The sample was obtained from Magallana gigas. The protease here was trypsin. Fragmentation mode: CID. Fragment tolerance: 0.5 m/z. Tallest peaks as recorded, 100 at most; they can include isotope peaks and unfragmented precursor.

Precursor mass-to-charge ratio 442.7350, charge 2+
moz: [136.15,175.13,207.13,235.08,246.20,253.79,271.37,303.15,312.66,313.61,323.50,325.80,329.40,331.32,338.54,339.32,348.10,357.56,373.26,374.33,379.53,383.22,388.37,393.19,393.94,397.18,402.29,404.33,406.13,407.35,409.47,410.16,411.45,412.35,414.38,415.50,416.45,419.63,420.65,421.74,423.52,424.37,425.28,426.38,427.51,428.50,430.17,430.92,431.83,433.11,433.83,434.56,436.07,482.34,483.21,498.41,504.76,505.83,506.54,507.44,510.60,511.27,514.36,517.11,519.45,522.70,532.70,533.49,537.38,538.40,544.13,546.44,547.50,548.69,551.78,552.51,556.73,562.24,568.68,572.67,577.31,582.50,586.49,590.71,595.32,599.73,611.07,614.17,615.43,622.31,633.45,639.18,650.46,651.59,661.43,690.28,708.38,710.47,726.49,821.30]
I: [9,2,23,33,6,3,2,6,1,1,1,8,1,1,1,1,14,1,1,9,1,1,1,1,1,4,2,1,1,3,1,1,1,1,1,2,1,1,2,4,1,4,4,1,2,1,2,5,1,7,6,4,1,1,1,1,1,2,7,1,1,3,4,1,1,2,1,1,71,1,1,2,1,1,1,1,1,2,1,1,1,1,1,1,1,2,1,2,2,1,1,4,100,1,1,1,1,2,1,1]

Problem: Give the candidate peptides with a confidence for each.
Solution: AYIYQAR
Estimated probability: 0.99
Other candidates: none

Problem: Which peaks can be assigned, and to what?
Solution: 650.46 (y5) | 537.38 (y4) | 235.08 (b2) | 207.13 (a2) | 348.10 (b3) | 374.33 (y3) | 136.15 (Y immonium) | 325.80 (y5^2) | 246.20 (y2) | 433.83 (p-H2O^2) | 639.18 (b5) | 511.27 (b4) | 407.35 (y6^2) | 175.13 (y1) | 651.59 (y5 13C) | 538.40 (y4 13C)

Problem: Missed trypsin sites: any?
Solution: No site was missed.